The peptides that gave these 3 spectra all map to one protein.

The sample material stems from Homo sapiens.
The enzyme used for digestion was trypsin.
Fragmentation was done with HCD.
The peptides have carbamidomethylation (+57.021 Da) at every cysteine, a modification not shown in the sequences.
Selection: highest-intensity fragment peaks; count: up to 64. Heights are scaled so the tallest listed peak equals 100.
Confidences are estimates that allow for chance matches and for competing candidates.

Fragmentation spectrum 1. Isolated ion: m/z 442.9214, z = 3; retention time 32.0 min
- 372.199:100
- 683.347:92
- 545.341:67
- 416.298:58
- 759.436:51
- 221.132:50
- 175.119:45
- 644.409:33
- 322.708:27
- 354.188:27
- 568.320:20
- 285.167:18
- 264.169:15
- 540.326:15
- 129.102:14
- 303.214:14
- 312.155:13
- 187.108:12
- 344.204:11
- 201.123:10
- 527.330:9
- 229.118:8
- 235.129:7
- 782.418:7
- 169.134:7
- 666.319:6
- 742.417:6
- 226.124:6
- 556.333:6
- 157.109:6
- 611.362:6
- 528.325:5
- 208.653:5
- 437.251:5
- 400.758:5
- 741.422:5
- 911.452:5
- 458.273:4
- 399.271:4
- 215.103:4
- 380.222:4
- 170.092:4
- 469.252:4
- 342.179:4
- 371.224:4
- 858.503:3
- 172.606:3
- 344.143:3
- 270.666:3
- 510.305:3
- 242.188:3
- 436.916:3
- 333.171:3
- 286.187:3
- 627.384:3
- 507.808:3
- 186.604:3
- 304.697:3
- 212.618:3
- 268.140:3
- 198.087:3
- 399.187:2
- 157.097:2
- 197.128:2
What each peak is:
372.199	b3
683.347	b6
545.341	y4
416.298	y3
759.436	y6
175.119	y1
644.409	y5
322.708	y5++
354.188	b3-H2O
568.320	b5
285.167	b2
264.169	y4-H2O++
540.326	a5
303.214	y2
312.155	PVD internal
187.108	VD-CO internal
344.204	a3
201.123	VE-CO internal
527.330	y4-H2O
229.118	VE internal
235.129	b4++
782.418	b7
169.134	PV-CO internal
666.319	b6-NH3
226.124	b4-H2O++
157.109	y1-H2O
208.653	y3++
741.422	y6-H2O
911.452	b8
399.271	y3-NH3
215.103	VD internal
380.222	y6++
469.252	b4
342.179	b6++
858.503	y7
344.143	DVE internal
242.188	LK internal
436.916	prec-H2O+++
333.171	b6-H2O++
286.187	y2-NH3
627.384	y5-NH3
186.604	b3++
268.140	b2-NH3
399.187	SPVD internal
197.128	PV internal
Best candidate: RQSPVDVELKR - confident

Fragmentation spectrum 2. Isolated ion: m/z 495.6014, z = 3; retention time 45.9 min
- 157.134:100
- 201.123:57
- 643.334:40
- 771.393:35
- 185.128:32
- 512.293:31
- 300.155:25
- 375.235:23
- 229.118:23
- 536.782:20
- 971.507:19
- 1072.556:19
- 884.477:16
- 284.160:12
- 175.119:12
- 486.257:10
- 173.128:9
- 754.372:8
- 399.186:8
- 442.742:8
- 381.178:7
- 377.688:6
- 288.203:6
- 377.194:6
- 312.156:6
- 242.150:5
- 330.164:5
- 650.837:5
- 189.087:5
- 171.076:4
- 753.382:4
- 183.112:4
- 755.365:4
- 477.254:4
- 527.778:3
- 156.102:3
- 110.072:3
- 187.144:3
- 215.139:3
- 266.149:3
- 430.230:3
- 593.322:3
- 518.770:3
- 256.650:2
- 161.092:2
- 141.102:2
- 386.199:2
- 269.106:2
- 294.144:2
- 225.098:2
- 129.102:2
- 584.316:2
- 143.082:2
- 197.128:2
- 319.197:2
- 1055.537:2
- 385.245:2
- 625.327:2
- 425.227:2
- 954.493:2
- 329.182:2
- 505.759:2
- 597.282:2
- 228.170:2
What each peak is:
157.134	a2
201.123	SL internal
643.334	y5
771.393	y6
185.128	b2
512.293	y4
300.155	b3
375.235	y3
229.118	LN(deam) internal
536.782	y9++
971.507	y8
1072.556	y9
884.477	y7
175.119	y1
486.257	y8++
173.128	SL-CO internal
754.372	y6-NH3
442.742	y7++
377.688	y6-NH3++
288.203	y2
377.194	y6-H2O++
312.156	N(deam)IT-H2O internal
242.150	LQ internal
330.164	N(deam)IT internal
650.837	y11++
189.087	TS internal
171.076	TS-H2O internal
753.382	y6-H2O
183.112	SL-H2O internal
477.254	y8-H2O++
527.778	y9-H2O++
110.072	immonium H
187.144	IT-CO internal
215.139	IT internal
430.230	TSLQ internal
593.322	y10++
256.650	y4++
161.092	TS-CO internal
386.199	y6++
269.106	MH internal
225.098	HS internal
584.316	y10-H2O++
197.128	IT-H2O internal
1055.537	y9-NH3
625.327	y5-H2O
329.182	SLQ internal
Best candidate: ALN(deam)ITSLQMHSLR - confident

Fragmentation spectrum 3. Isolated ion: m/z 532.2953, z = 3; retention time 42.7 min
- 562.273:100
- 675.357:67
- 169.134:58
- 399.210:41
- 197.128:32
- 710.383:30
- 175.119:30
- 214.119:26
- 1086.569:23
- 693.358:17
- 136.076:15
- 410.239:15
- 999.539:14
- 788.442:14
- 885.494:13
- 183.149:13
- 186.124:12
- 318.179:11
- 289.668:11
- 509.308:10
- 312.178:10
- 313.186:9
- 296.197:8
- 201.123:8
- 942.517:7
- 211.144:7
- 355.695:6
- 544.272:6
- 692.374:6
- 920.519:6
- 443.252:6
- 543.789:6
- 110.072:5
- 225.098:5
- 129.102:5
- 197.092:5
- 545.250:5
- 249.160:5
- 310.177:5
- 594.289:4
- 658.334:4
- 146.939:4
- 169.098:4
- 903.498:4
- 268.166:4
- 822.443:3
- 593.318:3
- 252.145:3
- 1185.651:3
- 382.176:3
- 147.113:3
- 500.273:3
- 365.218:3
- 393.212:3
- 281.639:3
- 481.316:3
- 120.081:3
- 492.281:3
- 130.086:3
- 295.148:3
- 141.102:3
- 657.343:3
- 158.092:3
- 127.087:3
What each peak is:
562.273	y4
675.357	y5
169.134	a2
399.210	y3
197.128	b2
710.383	b8
175.119	y1
214.119	VN internal
1086.569	y10
693.358	b8-NH3
136.076	immonium Y
410.239	b4
999.539	y9
788.442	y6
885.494	y7
183.149	PL-CO internal
186.124	VN-CO internal
509.308	b5
312.178	y2
313.186	VVN internal
296.197	b3
942.517	y8
211.144	PL internal
692.374	b8-H2O
920.519	b10
443.252	y7++
543.789	y10++
110.072	immonium H
225.098	SH internal
545.250	y4-NH3
658.334	y5-NH3
903.498	b10-NH3
268.166	GPL internal
593.318	y11++
500.273	y9++
393.212	b4-NH3
281.639	y4++
481.316	a5
492.281	b5-NH3
295.148	y2-NH3
657.343	y5-H2O
158.092	y1-NH3
Best candidate: PVVNVSGGPLLYSHR - confident

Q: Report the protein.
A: Carbonic anhydrase-related protein 11 (CA11, O75493).

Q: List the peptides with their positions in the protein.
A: RQSPVDVELKR (67-77), PVVNVSGGPLLYSHR (115-129), ALNITSLQMHSLR (258-270).

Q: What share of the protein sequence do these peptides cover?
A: Covered: 39 of 328 residues = 12%.